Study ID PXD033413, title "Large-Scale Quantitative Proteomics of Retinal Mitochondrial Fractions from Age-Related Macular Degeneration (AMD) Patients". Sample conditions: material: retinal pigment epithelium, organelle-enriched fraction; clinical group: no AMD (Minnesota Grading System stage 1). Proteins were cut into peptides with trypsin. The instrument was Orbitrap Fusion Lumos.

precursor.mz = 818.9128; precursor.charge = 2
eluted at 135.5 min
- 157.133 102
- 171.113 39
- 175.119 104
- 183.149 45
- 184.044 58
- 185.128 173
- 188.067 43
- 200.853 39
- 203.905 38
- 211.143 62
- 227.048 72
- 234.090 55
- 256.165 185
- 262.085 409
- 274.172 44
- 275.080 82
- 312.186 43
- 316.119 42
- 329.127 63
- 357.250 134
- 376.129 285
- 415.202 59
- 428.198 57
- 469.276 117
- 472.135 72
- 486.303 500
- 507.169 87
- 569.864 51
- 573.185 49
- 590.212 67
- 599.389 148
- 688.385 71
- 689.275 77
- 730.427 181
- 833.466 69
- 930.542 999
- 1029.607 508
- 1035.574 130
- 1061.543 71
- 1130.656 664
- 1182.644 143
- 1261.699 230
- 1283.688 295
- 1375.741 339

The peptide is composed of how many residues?
14 residues.

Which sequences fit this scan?
TC[+57.0215]NMTVLSMLPTLR
Match confidence: 99%

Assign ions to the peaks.
175.119 y1, 183.149 int(LP-CO), 211.143 int(LP), 234.090 a2, 262.085 b2, 275.080 int(C[+57.0215]N), 376.129 b3, 469.276 y4-NH3, 486.303 y4, 507.169 b4, 590.212 b5-H2O, 599.389 y5, 689.275 b6-H2O, 730.427 y6, 930.542 y8, 1029.607 y9, 1130.656 y10, 1261.699 y11, 1375.741 y12
Probable second peptide in the scan: ALAVTFTTFVTEPLK (2+), giving 185.128 b2, 256.165 b3, 357.250 y3, 1035.574 y9, 1182.644 y10, 1283.688 y11